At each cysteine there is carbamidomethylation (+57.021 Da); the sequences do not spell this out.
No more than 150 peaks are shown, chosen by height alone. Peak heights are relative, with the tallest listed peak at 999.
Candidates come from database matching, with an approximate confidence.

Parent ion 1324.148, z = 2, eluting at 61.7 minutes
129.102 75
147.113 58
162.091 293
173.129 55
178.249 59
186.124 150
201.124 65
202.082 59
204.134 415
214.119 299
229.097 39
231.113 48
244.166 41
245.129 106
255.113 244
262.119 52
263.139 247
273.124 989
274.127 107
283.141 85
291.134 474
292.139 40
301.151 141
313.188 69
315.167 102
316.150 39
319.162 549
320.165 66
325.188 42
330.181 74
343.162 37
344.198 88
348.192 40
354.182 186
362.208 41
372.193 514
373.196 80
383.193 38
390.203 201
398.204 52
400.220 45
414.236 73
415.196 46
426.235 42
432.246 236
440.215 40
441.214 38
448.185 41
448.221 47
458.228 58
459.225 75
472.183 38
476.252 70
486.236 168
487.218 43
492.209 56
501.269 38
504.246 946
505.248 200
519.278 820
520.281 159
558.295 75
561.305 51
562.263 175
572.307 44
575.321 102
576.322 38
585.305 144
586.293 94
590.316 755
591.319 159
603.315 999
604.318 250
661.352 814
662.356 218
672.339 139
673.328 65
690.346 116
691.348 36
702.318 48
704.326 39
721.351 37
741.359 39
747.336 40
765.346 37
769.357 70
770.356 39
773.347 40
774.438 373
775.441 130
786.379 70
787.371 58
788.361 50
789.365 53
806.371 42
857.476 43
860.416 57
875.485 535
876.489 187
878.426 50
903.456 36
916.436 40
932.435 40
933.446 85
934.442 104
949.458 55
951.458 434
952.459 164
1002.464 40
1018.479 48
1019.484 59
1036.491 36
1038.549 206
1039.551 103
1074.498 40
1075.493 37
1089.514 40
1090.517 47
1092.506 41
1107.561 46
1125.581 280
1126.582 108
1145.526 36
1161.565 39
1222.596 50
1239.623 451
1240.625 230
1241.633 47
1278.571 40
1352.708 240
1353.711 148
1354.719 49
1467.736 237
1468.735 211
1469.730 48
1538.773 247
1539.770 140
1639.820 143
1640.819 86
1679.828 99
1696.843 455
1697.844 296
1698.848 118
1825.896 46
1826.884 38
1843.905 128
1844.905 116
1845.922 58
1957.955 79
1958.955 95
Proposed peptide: no confident match
Observed mass: 2646.281 Da

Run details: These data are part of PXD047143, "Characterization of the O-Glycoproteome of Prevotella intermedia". Sampled organism(s): Prevotella intermedia ATCC 25611 = DSM 20706. Sample conditions: strain: ATCC 25611. Digestion enzyme: trypsin. MS/MS acquired on Orbitrap Fusion Lumos.